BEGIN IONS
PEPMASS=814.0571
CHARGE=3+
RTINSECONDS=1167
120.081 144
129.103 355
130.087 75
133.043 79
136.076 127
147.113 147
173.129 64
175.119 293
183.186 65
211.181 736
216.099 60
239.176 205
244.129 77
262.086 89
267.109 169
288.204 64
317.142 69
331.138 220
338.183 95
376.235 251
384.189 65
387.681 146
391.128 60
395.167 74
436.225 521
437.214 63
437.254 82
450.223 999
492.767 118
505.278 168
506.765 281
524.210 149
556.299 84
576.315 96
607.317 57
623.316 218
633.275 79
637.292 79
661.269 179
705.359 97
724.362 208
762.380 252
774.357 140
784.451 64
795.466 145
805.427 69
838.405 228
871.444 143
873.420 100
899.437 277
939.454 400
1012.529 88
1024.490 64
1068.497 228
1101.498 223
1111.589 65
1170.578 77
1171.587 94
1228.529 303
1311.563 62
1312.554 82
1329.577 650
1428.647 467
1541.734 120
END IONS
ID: (+26.02)-VLHEAEGHIVTC(+57.02)ETNTGEVYR
Conf.: probable
Calculated monoisotopic mass: 2439.1489 Da
Bond coverage: 18 of 20
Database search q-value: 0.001
Source protein: Small nuclear ribonucleoprotein Sm D3 (SNRPD3, P62318)
Residues whose order the peaks leave open: V1-L2, G17-E18
Fragment annotation: y1 (175.12); y2 (338.18); y3 (437.25); y5 (623.32); y6 (724.36); y7 (838.41); y8 (939.45); y9 (1068.50); y10 (1228.53); y11 (1329.58); y12 (1428.65); y13 (1541.73); y19^2+ (1101.50); b2 (239.18); b3 (376.24); b4 (505.28); b5 (576.32); b6 (705.36); b7 (762.38); b8 (899.44); b8^2+ (450.22); b9 (1012.53); b9^2+ (506.77); b10 (1111.59); b10^2+ (556.30); y11-18 (1311.56); y11-17 (1312.55); a2 (211.18); a8 (871.44); int(TN) (216.10); int(TC(+57.02)) (262.09); int(HE) (267.11); int(TC(+57.02)E) (391.13); int(AEGH) (395.17); int(EGHI) (437.21); imm. C(cam) (133.04); imm. Y (136.08)

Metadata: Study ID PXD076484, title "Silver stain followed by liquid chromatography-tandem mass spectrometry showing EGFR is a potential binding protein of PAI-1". Sample: Homo sapiens. Enzyme used for proteolysis: trypsin. Instrument: Q Exactive Plus, HCD.